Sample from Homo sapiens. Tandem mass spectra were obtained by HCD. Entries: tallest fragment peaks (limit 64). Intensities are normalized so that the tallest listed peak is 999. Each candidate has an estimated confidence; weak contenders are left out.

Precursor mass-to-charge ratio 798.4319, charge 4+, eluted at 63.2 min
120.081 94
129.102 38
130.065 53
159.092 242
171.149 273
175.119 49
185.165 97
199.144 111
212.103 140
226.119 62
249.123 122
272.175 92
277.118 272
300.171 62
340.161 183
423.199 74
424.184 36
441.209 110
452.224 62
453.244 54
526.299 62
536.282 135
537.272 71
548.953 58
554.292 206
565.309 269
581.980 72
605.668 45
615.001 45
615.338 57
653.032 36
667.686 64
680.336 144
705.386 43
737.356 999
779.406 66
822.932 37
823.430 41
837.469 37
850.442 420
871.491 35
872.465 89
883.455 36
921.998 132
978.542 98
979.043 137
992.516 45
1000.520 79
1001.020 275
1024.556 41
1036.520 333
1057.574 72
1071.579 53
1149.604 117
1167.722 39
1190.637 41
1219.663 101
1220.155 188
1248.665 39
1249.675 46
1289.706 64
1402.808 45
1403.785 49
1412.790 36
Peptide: VVPNQTLPQLN(+0.98)IMKHEVVIWLGDLNYR (long shot) / VVPNQTLPQ(+0.98)LNIMKHEVVIWLGDLNYR (long shot) / VVPN(+0.98)QTLPQLNIMKHEVVIWLGDLNYR (long shot) / VVPNQ(+0.98)TLPQLNIMKHEVVIWLGDLNYR (long shot)
The peaks do not settle the modification site.
Neutral mass: 3189.698 Da
Labelled peaks (best match): 159.092 -> imm W, 171.149 -> a2, 175.119 -> y1, 199.144 -> b2, 212.103 -> internal-PN, 226.119 -> internal-PQ, 272.175 -> internal-IW-CO, 300.171 -> internal-IW, 340.161 -> internal-PNQ, 441.209 -> internal-PNQT, 452.224 -> y3, 554.292 -> internal-PNQTL, 565.309 -> y4, 680.336 -> y5, 737.356 -> y6, 850.442 -> y7, 1036.520 -> y8, 1149.604 -> y9, 1220.155 -> y20²⁺, 1248.665 -> y10, 1249.675 -> y10 isotope